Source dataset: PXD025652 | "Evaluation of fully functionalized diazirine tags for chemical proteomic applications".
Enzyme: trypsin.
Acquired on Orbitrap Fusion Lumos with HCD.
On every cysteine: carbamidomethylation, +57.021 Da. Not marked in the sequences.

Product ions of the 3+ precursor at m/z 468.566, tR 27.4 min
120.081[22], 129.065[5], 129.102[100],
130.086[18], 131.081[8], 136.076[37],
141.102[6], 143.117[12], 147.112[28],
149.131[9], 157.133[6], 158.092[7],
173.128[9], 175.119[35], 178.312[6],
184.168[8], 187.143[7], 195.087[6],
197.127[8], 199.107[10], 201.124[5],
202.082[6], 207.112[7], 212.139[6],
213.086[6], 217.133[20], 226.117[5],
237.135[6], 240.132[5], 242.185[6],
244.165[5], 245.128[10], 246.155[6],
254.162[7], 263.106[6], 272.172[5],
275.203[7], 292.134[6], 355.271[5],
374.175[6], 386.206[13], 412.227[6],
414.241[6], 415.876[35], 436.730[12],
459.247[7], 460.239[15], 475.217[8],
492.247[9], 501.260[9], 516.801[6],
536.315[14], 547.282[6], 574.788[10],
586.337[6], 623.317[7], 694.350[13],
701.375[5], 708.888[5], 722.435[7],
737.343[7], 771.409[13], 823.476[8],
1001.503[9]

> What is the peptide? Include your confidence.
GTPFETPDQGKAR [secure]

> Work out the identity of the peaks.
120.081 immonium F, 131.081 a2, 158.092 y1-NH3, 175.119 y1, 246.155 y2, 386.206 y7 2+, 414.241 y4-NH3, 415.876 y11 3+, 436.730 y8 2+, 475.217 TPFE internal, 492.247 y9-H2O 2+, 501.260 y9 2+, 574.788 y10 2+, 623.317 y11 2+, 771.409 y7, 1001.503 y9